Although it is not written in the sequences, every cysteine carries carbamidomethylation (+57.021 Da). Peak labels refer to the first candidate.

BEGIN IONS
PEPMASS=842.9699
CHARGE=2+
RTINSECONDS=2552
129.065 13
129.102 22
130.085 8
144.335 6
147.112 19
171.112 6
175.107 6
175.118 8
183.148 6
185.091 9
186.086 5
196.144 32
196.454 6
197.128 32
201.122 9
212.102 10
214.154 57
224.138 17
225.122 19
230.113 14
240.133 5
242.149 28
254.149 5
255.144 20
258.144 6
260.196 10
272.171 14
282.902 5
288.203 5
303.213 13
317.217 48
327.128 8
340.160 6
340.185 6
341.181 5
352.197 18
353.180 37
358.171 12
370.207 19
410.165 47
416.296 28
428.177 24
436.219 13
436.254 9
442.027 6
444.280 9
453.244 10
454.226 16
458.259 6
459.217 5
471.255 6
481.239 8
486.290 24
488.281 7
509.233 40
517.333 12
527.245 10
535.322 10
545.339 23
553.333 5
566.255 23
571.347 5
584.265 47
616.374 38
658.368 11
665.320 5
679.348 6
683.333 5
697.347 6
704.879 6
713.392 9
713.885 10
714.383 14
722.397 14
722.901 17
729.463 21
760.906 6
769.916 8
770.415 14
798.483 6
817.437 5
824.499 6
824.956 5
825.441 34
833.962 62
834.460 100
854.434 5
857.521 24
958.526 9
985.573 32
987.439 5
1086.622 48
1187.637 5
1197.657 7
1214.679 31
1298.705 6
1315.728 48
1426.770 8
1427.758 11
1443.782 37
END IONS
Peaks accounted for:
129.10,y1-H2O
130.09,y1-NH3
147.11,y1
212.10,QT-H2O internal
214.15,a2
224.14,b2-H2O
225.12,b2-NH3
230.11,QT internal
242.15,b2
303.21,y2
340.16,QTQ-H2O internal
352.20,b3-H2O
353.18,b3-NH3
358.17,QTQ internal
370.21,b3
416.30,y3
453.24,b4-H2O
454.23,b4-NH3
459.22,QTQT internal
471.26,b4
545.34,y4
616.37,y5
658.37,y11++
683.33,b6-NH3
713.39,y12-H2O++
713.89,y12-NH3++
714.38,y12-NH3++ isotope
722.40,y12++
722.90,y12++ isotope
729.46,y6
760.91,b13-H2O++
769.92,b13++
770.42,b13++ isotope
833.96,prec-H2O++
834.46,prec-NH3++
857.52,y7
985.57,y8
1086.62,y9
1197.66,y10-NH3
1214.68,y10
1298.71,y11-NH3
1315.73,y11
1426.77,y12-NH3
1443.78,y12
ID: QIQTQTQQLAELRK
P(correct): 99%
PTMs: none
Formula: C71H125N23O24
Monoisotopic mass: 1683.9268 Da
Intensity explained: 58%
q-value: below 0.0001
Protein's organism: Sparus aurata
Neutral mass: 1683.925 Da

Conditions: organism=Sparus aurata. Conditions of this sample: material: skin mucus; treatment: hypoxia. Digested with trypsin. MS/MS acquired on Q Exactive.